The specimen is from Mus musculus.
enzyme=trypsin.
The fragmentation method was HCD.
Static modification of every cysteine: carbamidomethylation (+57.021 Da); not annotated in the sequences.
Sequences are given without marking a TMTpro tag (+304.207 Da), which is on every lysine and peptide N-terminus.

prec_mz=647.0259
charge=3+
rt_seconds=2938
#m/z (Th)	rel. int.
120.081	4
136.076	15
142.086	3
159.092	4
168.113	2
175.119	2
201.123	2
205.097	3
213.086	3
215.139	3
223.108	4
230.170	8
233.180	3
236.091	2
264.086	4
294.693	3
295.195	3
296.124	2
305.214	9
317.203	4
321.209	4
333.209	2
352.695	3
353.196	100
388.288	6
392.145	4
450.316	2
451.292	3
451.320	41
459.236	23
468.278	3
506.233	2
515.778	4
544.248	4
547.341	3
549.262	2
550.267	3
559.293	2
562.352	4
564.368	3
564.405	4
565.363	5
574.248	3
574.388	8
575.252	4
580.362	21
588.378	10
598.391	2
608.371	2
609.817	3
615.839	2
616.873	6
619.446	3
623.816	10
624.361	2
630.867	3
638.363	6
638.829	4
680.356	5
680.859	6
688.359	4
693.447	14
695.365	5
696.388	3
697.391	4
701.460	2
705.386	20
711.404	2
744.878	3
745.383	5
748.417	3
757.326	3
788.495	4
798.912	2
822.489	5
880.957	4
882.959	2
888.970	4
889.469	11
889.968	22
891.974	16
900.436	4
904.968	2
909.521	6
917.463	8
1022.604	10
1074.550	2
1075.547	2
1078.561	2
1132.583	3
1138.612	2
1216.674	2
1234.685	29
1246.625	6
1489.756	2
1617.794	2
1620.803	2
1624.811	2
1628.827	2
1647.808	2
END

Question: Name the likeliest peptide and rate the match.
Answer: REDPDLSELEK
How sure: 99%

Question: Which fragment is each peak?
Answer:
201.123	int LS
213.086	int DP
305.214	cleaved tag
353.196	b3++
451.320	y1+
459.236	b5++
515.778	b6++
559.293	b7++
562.352	y2-H2O+
580.362	y2+
623.816	b8++
680.356	b9++
680.859	b9++ isotope
688.359	b3-NH3+
693.447	y3+
705.386	b3+
744.878	b10++
822.489	y4+
889.469	a5+
900.436	b5-NH3+
909.521	y5+
917.463	b5+
1022.604	y6+
1216.674	y8-H2O+
1234.685	y8+
1246.625	b8+